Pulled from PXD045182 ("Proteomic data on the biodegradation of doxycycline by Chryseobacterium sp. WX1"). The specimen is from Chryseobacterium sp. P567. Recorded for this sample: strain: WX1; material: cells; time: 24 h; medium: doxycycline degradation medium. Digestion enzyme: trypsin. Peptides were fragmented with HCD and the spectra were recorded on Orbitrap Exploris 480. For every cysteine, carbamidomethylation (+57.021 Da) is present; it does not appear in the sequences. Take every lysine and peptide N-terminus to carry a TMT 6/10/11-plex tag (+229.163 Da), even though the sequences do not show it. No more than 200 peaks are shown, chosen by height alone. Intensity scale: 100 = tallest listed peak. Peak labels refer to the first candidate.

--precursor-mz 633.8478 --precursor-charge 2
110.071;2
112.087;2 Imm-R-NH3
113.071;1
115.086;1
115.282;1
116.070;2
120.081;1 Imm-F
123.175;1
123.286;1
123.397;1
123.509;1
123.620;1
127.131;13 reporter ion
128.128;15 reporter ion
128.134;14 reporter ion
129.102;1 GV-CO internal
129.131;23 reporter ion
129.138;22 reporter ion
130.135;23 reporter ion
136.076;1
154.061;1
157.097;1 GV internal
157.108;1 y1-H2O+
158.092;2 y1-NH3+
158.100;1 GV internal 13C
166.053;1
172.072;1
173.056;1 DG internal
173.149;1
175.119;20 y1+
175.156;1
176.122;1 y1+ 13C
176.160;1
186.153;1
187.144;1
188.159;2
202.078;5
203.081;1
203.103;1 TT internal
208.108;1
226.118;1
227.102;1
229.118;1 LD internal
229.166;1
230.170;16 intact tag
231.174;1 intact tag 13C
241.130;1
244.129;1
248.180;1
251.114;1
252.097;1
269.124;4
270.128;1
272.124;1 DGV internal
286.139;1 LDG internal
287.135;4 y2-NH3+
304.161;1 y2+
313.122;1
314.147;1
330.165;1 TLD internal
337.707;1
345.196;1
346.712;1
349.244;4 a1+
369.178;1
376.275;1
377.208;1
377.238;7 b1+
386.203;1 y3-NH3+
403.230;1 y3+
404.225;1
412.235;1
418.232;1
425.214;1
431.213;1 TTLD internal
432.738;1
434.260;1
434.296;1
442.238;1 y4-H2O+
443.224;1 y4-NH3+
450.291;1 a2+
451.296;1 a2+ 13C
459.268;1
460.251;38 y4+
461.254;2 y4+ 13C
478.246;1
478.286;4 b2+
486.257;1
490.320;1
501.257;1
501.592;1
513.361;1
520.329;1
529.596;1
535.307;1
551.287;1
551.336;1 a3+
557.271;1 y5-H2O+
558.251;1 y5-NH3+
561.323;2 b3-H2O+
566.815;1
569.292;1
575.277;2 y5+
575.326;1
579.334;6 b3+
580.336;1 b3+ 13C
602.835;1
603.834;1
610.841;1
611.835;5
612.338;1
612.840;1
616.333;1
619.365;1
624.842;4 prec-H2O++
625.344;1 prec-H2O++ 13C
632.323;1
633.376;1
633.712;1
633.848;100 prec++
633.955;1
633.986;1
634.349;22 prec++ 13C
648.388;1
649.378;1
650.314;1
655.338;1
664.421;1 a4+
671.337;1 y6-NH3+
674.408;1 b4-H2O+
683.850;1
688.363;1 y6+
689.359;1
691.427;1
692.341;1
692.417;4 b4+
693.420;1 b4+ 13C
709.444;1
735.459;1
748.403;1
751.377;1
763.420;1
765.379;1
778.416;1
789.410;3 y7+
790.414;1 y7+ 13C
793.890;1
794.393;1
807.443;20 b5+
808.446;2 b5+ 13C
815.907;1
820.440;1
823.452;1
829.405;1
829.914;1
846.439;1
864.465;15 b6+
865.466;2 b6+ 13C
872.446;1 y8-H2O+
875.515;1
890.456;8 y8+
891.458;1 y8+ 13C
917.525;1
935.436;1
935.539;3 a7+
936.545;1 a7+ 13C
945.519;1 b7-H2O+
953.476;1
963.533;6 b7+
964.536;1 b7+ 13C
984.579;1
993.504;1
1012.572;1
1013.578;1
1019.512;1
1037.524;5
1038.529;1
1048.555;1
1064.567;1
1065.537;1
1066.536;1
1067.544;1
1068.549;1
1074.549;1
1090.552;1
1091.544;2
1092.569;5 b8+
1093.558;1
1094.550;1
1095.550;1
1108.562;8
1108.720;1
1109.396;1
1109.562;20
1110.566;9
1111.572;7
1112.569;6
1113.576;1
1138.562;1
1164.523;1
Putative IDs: {"FTTLDGVER": "99%"}
Modifications: only the fixed ones
Calculated mass: 1265.6819 Da
Precursor mass error: -0.6 ppm
Explained intensity: 77%
Residues whose order the peaks leave open: none